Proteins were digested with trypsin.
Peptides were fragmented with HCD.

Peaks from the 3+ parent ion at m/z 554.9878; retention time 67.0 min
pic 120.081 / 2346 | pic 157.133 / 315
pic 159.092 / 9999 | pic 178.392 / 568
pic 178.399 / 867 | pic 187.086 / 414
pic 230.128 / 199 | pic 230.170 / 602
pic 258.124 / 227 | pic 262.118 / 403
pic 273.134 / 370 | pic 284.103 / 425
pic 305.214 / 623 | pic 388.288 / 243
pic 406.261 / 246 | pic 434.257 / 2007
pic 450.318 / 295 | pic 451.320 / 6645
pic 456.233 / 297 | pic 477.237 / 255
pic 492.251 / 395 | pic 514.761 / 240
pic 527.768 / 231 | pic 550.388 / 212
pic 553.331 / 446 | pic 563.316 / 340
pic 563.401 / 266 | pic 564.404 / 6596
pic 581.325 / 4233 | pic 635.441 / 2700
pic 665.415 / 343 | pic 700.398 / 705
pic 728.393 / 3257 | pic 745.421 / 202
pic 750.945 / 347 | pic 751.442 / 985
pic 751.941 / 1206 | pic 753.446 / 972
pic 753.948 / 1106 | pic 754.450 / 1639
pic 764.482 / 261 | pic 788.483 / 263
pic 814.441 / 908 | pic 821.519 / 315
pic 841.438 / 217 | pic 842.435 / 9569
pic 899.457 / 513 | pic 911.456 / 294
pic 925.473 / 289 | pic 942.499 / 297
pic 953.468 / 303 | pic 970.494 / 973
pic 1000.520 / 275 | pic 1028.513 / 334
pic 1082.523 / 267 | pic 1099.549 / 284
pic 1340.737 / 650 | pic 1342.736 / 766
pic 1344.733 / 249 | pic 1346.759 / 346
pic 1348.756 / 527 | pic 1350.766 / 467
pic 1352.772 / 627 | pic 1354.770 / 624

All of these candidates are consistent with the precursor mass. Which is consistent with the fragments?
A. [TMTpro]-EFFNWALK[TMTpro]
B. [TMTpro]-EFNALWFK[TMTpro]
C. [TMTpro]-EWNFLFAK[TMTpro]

Candidate A: [TMTpro]-EFFNWALK[TMTpro]. Matches among the b and y ions: 10 for A, 3 for B and 2 for C.

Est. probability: 99%
Marked peaks: 120.081 = imm(F), 159.092 = imm(W), 230.128 = WA-CO internal, 258.124 = WA internal, 262.118 = FN internal, 305.214 = whole tag, 406.261 = a1, 434.257 = b1, 451.320 = y1, 553.331 = a2, 563.316 = b2-H2O, 564.404 = y2, 581.325 = b2, 635.441 = y3, 700.398 = a3, 728.393 = b3, 814.441 = a4, 821.519 = y4, 842.435 = b4, 1000.520 = a5, 1028.513 = b5, 1082.523 = b6-NH3, 1099.549 = b6